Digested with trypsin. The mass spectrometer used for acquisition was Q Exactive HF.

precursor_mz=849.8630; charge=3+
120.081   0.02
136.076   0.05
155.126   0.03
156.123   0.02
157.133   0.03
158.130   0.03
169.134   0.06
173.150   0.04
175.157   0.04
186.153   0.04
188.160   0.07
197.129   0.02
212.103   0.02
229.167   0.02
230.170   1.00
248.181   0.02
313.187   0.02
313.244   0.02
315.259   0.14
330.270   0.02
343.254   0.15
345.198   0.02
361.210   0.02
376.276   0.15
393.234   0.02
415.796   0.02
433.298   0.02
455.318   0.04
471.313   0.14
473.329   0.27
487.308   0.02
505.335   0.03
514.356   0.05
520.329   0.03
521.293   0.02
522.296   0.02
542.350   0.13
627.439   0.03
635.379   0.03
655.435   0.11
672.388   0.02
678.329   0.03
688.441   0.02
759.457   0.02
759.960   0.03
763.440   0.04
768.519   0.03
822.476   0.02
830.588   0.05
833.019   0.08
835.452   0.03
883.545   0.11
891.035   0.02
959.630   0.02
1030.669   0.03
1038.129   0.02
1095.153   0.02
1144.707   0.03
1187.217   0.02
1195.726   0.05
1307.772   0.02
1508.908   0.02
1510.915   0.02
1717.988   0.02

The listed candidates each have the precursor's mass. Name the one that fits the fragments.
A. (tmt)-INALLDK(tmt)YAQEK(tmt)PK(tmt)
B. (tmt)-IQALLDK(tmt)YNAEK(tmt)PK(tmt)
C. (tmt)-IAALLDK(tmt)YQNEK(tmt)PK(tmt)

B; (tmt)-IQALLDK(tmt)YNAEK(tmt)PK(tmt).

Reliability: secure, 99%
Peaks accounted for: 136.076 [Y immonium], 230.170 [cleaved tag], 313.187 [internal-QAL], 315.259 [a1], 343.254 [b1], 376.276 [y1], 415.796 [y3^2+], 455.318 [y2-H2O], 471.313 [b2], 473.329 [y2], 487.308 [internal-EK(tmt)], 514.356 [a3], 542.350 [b3], 627.439 [a4], 655.435 [b4], 672.388 [internal-NAEK(tmt)], 759.457 [b9^2+], 759.960 [b9^2+ isotope], 768.519 [b5], 830.588 [y3], 833.019 [y8^2+], 883.545 [b6], 959.630 [y4], 1030.669 [y5], 1038.129 [b12^2+], 1144.707 [y6], 1307.772 [y7], 1717.988 [b11]